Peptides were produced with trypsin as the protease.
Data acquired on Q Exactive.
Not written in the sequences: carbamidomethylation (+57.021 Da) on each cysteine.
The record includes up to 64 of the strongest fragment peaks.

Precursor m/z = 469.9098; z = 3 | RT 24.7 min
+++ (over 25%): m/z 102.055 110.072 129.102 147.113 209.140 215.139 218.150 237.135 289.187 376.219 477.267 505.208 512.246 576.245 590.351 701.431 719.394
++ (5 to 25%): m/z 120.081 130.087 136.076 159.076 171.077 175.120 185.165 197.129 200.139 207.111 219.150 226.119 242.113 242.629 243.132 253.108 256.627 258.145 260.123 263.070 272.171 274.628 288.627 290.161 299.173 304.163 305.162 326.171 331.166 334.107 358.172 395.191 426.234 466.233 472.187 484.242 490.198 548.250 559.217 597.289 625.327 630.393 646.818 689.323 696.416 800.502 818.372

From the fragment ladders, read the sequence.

The precursor, m/z 469.9098 with charge state 3+, has neutral mass 1406.708 Da.

Here is the y series, read from the C-terminus and starting from water plus a proton (19.018):
y1 147.113: +128.095 = K
y2 218.150: +71.037 = A
y3 289.187: +71.037 = A
y4 376.219: +87.032 = S
y5 477.267: +101.048 = T
y6 590.351: +113.084 = L/I
y7 719.394: +129.043 = E
Interval from the last y ion to the full peptide (MH+): 688.32 = an unassigned stretch

With a proton (1.007) as the starting point, the b ladder from the N-terminus reads:
b ion 358.172: +357.165 = an unassigned stretch
b ion 505.208: +147.036 = M(+15.99)
b ion 576.245: +71.037 = A
b ion 689.323: +113.078 = L/I
b ion 818.372: +129.049 = E

These steps get as far as (357.165 Da)M(ox)ALELTSAAK, leaving the gaps open. Leu and Ile weigh the same, so both are written L.

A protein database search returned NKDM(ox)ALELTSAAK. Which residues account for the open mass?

The gap of 357.165 is NKD, calculated 357.165.
Calculated mass 1406.708 Da; observed 1406.708 Da.

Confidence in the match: 0.99
Ions assigned:
147.113: y1+
218.150: y2+
289.187: y3+
376.219: y4+
477.267: y5+
590.351: y6+
719.394: y7+
358.172: b3+
505.208: b4+
253.108: b4++
576.245: b5+
288.627: b5++
689.323: b6+
818.372: b7+
466.233: b8++
129.102: y1-H2O+
130.087: y1-NH3+
200.139: y2-H2O+
226.119: b2-NH3+
171.077: b3-NH3++
512.246: b5-CH4SO+
559.217: b5-NH3+
625.327: b6-CH4SO+
548.250: a5+
159.076: internal SA
197.129: internal LT-H2O
215.139: internal LT
242.113: internal TSA-H2O
243.132: internal LE
260.123: internal TSA
263.070: internal DM(ox)
334.107: internal DM(ox)A
102.055: E immonium